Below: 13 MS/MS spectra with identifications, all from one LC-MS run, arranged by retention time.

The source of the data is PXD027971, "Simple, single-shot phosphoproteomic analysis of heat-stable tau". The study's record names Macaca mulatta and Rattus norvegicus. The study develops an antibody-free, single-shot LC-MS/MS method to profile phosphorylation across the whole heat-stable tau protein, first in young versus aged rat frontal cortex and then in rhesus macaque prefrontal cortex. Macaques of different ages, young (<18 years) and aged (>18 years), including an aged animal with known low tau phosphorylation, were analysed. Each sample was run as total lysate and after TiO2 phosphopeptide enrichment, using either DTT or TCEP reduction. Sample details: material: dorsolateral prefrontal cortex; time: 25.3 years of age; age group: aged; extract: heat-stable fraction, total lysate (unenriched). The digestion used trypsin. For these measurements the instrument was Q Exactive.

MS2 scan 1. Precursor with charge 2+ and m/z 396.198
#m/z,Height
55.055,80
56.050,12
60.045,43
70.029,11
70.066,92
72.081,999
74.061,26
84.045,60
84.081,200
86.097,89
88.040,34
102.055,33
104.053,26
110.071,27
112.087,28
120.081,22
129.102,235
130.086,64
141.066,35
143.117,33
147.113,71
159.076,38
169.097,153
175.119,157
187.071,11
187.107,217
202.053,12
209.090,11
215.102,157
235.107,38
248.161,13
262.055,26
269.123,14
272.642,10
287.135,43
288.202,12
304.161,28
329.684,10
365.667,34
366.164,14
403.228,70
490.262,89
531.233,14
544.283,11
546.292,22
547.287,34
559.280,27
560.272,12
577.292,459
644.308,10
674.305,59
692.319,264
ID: VDSSVER
ID confidence: 99%
Could also be: none close
Peak labels: y1 +R at 175.119, y2 +E at 304.161, y3 +V at 403.228, y4 +S at 490.262, y5 +S at 577.292, y6 +D at 692.319, b2 +VD at 215.102, y2-NH3 at 287.135, y5-H2O at 559.280, y5-NH3 at 560.272, y6-H2O at 674.305, a2 at 187.107, immonium S at 60.045, immonium V at 72.081, immonium E-H2O at 84.045, immonium D at 88.040, immonium E at 102.055, immonium R-NH3 at 112.087

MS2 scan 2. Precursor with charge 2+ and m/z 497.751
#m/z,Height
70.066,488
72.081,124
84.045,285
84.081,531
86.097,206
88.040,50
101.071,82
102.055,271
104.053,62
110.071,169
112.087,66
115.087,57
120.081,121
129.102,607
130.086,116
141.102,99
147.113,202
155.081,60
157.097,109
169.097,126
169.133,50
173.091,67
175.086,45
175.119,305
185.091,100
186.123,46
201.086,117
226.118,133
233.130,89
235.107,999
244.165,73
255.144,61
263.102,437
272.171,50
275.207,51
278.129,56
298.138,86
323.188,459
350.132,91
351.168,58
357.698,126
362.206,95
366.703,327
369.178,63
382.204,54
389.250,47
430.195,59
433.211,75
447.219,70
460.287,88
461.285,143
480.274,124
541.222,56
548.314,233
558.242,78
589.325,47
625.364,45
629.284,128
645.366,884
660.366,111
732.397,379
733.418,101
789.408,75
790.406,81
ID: DFSPSSAKR
ID confidence: 99%
Could also be: none close
Peak labels: y1 +R at 175.119, y4 +SAK at 461.285, y5 +S at 548.314, y6 +P at 645.366, y6++ at 323.188, y7 +S at 732.397, y7++ at 366.703, b2 +DF at 263.102, b3 +S at 350.132, y7-H2O++ at 357.698, a1 at 88.040, a2 at 235.107, internal SP-CO at 157.097, internal SP at 185.091, immonium P at 70.066, immonium K-NH3 at 84.081, immonium R-NH3 at 112.087, immonium F at 120.081
Probable co-eluting peptide: KDDAQAAEAEANKK [z=3] - y1 at 147.113, y2 at 275.207, y3 at 389.250, b4 at 430.195, y4 at 460.287, y5 at 589.325, b6 at 629.284, y6 at 660.366, y7 at 789.408

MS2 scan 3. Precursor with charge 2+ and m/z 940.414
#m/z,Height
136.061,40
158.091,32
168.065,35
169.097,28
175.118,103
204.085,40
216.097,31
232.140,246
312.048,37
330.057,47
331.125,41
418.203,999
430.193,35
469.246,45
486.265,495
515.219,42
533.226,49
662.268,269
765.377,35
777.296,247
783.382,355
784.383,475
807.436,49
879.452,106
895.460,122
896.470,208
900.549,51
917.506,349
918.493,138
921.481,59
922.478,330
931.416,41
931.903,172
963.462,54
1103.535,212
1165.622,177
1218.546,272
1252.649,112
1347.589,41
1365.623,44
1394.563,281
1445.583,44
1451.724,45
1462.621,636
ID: RITDSSVQTDDEDGEGR
ID confidence: 90%
Could also be: none close
Peak labels: y1 +R at 175.118, y2 +G at 232.140, y4 +GE at 418.203, y5 +D at 533.226, y6 +E at 662.268, y7 +D at 777.296, y13 at 1394.563, b4 at 486.265, b10 at 1103.535, b11 +D at 1218.546, b12 +E at 1347.589, b13 +D at 1462.621, y1-NH3 at 158.091, y5-H2O at 515.219, b4-NH3 at 469.246, b13-NH3 at 1445.583, parent-H2O++ at 931.416, parent-NH3++ at 931.903

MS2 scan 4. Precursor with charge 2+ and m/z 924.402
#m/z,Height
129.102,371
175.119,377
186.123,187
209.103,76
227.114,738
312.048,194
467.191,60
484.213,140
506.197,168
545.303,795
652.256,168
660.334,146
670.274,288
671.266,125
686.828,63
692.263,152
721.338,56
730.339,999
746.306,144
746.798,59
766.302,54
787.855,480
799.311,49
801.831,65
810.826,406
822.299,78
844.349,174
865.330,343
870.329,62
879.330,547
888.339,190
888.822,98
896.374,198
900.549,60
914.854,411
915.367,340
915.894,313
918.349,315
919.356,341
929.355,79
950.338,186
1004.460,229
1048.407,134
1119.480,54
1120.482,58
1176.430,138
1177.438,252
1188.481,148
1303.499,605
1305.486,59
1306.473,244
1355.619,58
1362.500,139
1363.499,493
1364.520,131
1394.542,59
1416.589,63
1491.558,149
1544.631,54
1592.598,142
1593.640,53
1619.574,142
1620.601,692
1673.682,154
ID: GTDDSPRDSQEDLQER
ID confidence: 99%
Could also be: none close
Peak labels: y1 +R at 175.119, y4 +LQE at 545.303, y5 +D at 660.334, y8 +SQE at 1004.460, y9 +D at 1119.480, y11++ +PR at 686.828, y12++ +S at 730.339, y13++ +D at 787.855, b8 at 844.349, b11 +SQE at 1188.481, b12 +D at 1303.499, b12++ at 652.256, b13 +L at 1416.589, b14 +Q at 1544.631, b15 +E at 1673.682, y11-NH3 at 1355.619, y12-H2O++ at 721.338, parent-NH3++ at 915.894, y9 isotope at 1120.482

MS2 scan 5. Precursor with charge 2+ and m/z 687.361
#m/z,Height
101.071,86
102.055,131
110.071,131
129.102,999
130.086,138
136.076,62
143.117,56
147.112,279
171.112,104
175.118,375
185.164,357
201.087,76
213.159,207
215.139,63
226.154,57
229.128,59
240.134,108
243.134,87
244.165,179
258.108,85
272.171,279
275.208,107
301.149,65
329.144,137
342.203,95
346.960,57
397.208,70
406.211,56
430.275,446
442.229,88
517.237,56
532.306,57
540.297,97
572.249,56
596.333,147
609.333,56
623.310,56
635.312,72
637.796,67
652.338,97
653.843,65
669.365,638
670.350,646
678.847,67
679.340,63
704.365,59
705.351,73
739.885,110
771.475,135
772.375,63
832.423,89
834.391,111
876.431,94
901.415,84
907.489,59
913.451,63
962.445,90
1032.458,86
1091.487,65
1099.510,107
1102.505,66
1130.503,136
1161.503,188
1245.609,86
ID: KGDLQWNAGEKK
ID confidence: 90%
Could also be: none close
Peak labels: y1 +K at 147.112, y2 +K at 275.208, y5 +AGE at 532.306, y7 +WN at 832.423, y11 at 1245.609, y11++ at 623.310, b3 +KGD at 301.149, b8 at 913.451, b10 +GE at 1099.510, y1-H2O at 129.102, y1-NH3 at 130.086, b4-NH3 at 397.208, parent-NH3++ at 678.847, immonium Q at 101.071, immonium E at 102.055

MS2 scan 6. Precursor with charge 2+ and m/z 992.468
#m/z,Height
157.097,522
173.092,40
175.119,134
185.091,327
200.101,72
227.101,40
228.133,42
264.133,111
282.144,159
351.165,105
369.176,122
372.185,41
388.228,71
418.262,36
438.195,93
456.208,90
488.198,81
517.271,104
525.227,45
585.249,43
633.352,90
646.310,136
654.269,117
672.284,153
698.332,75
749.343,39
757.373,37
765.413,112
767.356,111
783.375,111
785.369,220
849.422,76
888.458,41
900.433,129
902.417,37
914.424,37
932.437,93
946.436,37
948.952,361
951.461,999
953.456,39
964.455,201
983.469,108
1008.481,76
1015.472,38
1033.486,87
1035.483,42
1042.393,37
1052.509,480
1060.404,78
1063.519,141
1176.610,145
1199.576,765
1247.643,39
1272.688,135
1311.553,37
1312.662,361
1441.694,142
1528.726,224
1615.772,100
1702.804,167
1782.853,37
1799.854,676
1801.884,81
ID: SPPSSSEIFTPAHEENVR
ID confidence: 90%
Could also be: none close
Peak labels: y1 +R at 175.119, y3 +NV at 388.228, y4 +E at 517.271, y5 +E at 646.310, y6 +H at 783.375, y8 +PA at 951.461, y9 +T at 1052.509, y10 +F at 1199.576, y11 +I at 1312.662, y12 +E at 1441.694, y13 +S at 1528.726, y14 +S at 1615.772, y15 +S at 1702.804, y16 +P at 1799.854, y16++ at 900.433, y17++ +P at 948.952, b2 +SP at 185.091, b3 +P at 282.144, b4 +S at 369.176, b5 +S at 456.208, b7 +SE at 672.284, b8 +I at 785.369, b9 +F at 932.437, b10 +T at 1033.486, y9-NH3 at 1035.483, b3-H2O at 264.133, b4-H2O at 351.165, b5-H2O at 438.195, b6-H2O at 525.227, b7-H2O at 654.269, b8-H2O at 767.356, b9-H2O at 914.424, b10-H2O at 1015.472, a2 at 157.097, a8 at 757.373, parent-H2O++ at 983.469, internal PSSSE at 488.198, internal PPSSSE at 585.249
Probable co-eluting peptide: EDEKGGDVDDPENQNSALVDTDASGGLTK [z=3] - y4 at 418.262, y7 at 633.352, y10 at 964.455, b10 at 1060.404, y11 at 1063.519, y12 at 1176.610, y13 at 1247.643

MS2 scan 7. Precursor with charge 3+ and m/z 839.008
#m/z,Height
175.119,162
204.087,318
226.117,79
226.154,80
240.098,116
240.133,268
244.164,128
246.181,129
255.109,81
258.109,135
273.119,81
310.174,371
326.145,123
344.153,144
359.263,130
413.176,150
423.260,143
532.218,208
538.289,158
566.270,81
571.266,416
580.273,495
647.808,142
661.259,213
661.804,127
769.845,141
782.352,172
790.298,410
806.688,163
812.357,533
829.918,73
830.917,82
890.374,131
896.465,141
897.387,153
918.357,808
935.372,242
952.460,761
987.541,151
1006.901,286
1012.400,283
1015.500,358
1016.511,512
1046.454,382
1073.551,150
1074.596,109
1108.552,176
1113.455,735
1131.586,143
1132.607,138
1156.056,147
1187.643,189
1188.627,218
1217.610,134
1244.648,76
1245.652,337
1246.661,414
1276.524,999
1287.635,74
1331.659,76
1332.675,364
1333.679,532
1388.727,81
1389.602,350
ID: ERMDEEQKLY(+79.97)TDDEDDIYK
ID confidence: 85%
Could also be: ERMDEEQKLYT(+79.97)DDEDDIYK (confidence 5%)
Peak labels under the best match: y2 +YK at 310.174, y3 +I at 423.260, y4 +D at 538.289, y6 +ED at 782.352, y7 +D at 897.387, y8 +D at 1012.400, y9 +T at 1113.455, b4 at 532.218, b5 +E at 661.259, b6 +E at 790.298, b7 +Q at 918.357, b8 +K at 1046.454, b9++ +L at 580.273, b9-H2O++ at 571.266

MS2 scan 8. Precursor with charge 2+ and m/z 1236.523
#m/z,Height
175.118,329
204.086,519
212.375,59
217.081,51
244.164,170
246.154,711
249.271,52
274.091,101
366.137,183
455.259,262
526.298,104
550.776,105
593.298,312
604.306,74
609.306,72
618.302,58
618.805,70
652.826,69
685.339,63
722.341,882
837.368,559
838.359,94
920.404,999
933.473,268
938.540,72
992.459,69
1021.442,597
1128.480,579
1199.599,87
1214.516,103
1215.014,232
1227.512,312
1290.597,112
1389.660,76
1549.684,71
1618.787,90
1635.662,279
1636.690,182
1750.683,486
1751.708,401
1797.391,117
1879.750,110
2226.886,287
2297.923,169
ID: TDVDSDSWSEIREDDEAFEAR
ID confidence: 90%
Could also be: none close
Peak labels: y1 +R at 175.118, y2 +A at 246.154, y5 +AFE at 593.298, y6 +E at 722.341, y7 +D at 837.368, y15++ at 920.404, y17++ +SD at 1021.442, y19++ +VD at 1128.480, b2 +TD at 217.081, b14 at 1635.662, b15 +D at 1750.683, b16 +E at 1879.750, b19 +AFE at 2226.886, b20 +A at 2297.923, parent-H2O++ at 1227.512

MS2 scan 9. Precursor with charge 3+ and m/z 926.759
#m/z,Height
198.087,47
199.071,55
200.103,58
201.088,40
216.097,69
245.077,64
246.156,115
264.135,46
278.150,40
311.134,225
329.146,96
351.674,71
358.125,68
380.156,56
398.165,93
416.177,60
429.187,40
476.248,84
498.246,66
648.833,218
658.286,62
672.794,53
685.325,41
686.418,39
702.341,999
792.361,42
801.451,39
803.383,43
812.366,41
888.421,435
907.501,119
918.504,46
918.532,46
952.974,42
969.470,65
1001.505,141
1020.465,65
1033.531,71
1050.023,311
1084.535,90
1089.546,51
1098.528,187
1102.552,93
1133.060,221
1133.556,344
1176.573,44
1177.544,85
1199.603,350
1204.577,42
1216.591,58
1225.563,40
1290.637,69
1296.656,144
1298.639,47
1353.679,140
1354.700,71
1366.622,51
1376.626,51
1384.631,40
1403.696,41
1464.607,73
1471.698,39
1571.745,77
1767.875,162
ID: EAQSPS(+79.97)PPHPVSMGPPTLWPETEAR
ID confidence: 99%
Could also be: none close
Peak labels: y2 +AR at 246.156, y4 +TE at 476.248, y6 +PE at 702.341, y6++ at 351.674, y7 +W at 888.421, y8 +L at 1001.505, y9 +T at 1102.552, y10 +P at 1199.603, y11 +P at 1296.656, y11++ at 648.833, y12 +G at 1353.679, y14 +SM at 1571.745, y16 +PV at 1767.875, y17++ +H at 952.974, y19++ +PP at 1050.023, y22++ +SPS(+79.97) at 1225.563, b2 +EA at 201.088, b3 +Q at 329.146, b4 +S at 416.177, y9-H2O at 1084.535, y21-H3PO4++ at 1133.060, y22-H3PO4++ at 1176.573, b3-H2O at 311.134, b4-H2O at 398.165, b14-H3PO4 at 1384.631, b14-H2O at 1464.607, internal QS-H2O at 198.087, internal AQ at 200.103, internal QS at 216.097, y21-H3PO4++ isotope at 1133.556

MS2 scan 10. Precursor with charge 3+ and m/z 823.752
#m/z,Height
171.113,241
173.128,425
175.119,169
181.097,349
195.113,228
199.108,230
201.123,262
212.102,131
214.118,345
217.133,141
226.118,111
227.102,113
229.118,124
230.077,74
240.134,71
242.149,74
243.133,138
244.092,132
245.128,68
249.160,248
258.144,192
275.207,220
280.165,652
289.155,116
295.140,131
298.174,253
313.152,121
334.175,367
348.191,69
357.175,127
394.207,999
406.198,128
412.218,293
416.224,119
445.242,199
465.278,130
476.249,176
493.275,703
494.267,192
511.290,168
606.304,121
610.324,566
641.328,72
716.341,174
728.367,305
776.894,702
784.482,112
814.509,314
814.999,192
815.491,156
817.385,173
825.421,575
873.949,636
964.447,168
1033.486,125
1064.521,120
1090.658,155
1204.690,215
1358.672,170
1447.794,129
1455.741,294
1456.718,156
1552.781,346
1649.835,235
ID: VAYIEFPPPPPLDADQIESDKK
ID confidence: 90%
Could also be: none close
Peak labels: y2 +KK at 275.207, y5 +ESD at 606.304, y12 at 1358.672, y13 +P at 1455.741, y13++ at 728.367, y14 +P at 1552.781, y14++ at 776.894, y15 +P at 1649.835, y15++ at 825.421, y16++ +P at 873.949, b2 +VA at 171.113, b3 +Y at 334.175, y5-NH3++ at 295.140, internal AYI at 348.191, internal DQI at 357.175, internal YIE at 406.198

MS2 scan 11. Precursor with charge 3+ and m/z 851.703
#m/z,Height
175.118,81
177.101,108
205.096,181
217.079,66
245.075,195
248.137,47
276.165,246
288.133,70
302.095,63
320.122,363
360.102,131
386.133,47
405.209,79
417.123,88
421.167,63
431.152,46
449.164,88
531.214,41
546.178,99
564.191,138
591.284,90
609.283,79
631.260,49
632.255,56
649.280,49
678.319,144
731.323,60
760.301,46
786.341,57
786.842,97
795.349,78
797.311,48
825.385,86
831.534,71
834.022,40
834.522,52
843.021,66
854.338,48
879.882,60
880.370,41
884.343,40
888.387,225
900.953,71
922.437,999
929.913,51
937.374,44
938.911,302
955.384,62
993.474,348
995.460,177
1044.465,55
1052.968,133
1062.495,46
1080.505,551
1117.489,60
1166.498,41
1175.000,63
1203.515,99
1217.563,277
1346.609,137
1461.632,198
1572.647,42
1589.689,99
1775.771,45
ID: FGDEDLTWQDEHSAPFSWETR
ID confidence: 85%
Could also be: FGDEDITWQDEHSAPFSWETR (confidence 10%)
Peak labels under the best match: y1 +R at 175.118, y2 +T at 276.165, y3 +E at 405.209, y4 +W at 591.284, y5 +S at 678.319, y6 +F at 825.385, y7 +P at 922.437, y8 +A at 993.474, y9 +S at 1080.505, y10 +H at 1217.563, y10++ at 609.283, y11 +E at 1346.609, y12 +D at 1461.632, y12++ at 731.323, y13 +Q at 1589.689, y13++ at 795.349, y14 +W at 1775.771, y14++ at 888.387, y15++ +T at 938.911, y16++ +L at 995.460, y17++ +D at 1052.968, y18++ +E at 1117.489, y19++ +D at 1175.000, y20++ +G at 1203.515, b2 +FG at 205.096, b3 +D at 320.122, b4 +E at 449.164, b5 +D at 564.191, y9-H2O at 1062.495, y13-H2O++ at 786.341, y13-NH3++ at 786.842, y14-NH3++ at 879.882, y15-H2O++ at 929.913, y19-NH3++ at 1166.498, b4-H2O at 431.152, b5-H2O at 546.178, a2 at 177.101, a4 at 421.167, internal DE-CO at 217.079, internal DE at 245.075, internal TW at 288.133, internal GDE at 302.095, internal DED at 360.102, internal GDED at 417.123, internal TWQD at 531.214

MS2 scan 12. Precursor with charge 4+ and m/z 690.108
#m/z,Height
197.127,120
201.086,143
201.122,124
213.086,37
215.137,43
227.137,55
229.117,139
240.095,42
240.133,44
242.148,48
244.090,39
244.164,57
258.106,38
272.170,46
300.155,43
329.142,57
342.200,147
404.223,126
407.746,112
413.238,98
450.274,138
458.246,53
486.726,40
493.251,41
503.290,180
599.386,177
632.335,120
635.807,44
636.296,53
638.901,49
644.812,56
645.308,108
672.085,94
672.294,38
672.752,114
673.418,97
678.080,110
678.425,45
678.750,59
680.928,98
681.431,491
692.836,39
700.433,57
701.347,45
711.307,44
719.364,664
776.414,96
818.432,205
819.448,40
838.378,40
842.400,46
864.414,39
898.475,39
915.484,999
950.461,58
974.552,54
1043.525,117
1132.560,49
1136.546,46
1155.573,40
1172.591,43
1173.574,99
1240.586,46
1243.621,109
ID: QKEVNENFAIDLIAEQPVSEVQTR
ID confidence: 99%
Could also be: none close
Peak labels: y3 +QTR at 404.223, y4 +V at 503.290, y5 +E at 632.335, y6 +S at 719.364, y7 +V at 818.432, y8 +P at 915.484, y8++ at 458.246, y9 +Q at 1043.525, y10 +E at 1172.591, y11 +A at 1243.621, b5++ at 300.155, b7 +EN at 842.400, b10 +FAI at 1173.574, b11++ +D at 644.812, b12++ +L at 701.347, y8-NH3 at 898.475, b2-NH3 at 240.133, b8-NH3++ at 486.726, b10-H2O at 1155.573, b11-H2O++ at 635.807, b11-NH3++ at 636.296, b12-NH3++ at 692.836, internal PV at 197.127, internal AE at 201.086, internal EV-CO at 201.122, internal EV at 229.117, internal EQ-H2O at 240.095, internal NE at 244.090, internal EQ at 258.106, internal AEQ at 329.142, internal IDL at 342.200, internal AIDL at 413.238

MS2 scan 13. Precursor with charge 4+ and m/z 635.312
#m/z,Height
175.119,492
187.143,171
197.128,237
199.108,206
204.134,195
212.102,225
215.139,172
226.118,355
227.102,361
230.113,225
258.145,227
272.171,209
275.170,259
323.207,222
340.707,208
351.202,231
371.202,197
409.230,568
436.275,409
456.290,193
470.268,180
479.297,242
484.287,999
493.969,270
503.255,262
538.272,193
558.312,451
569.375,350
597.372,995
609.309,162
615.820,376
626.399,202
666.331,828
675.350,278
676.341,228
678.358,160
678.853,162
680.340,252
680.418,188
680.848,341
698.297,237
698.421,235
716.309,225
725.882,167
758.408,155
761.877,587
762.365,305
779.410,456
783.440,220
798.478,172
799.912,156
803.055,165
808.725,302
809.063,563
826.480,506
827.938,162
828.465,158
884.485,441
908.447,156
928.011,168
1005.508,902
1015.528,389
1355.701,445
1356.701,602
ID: EKEDDVPQFTSAGENFDKLIAGK
ID confidence: 90%
Could also be: none close
Peak labels: y2 +GK at 204.134, y3 +A at 275.170, y13++ at 675.350, y14++ +T at 725.882, b2 +EK at 258.145, b6 at 716.309, b6-H2O at 698.297
Probable co-eluting peptide: RDVLITQMGTAQSIGLKPGPVPELGAEPHR [z=5] - y1 at 175.119, b3 at 371.202, y3 at 409.230, b4 at 484.287, y4 at 538.272, b5 at 597.372, y5 at 609.309, y6 at 666.331, b6 at 698.421, y7 at 779.410, b7 at 826.480, y9 at 1005.508, y13 at 1355.701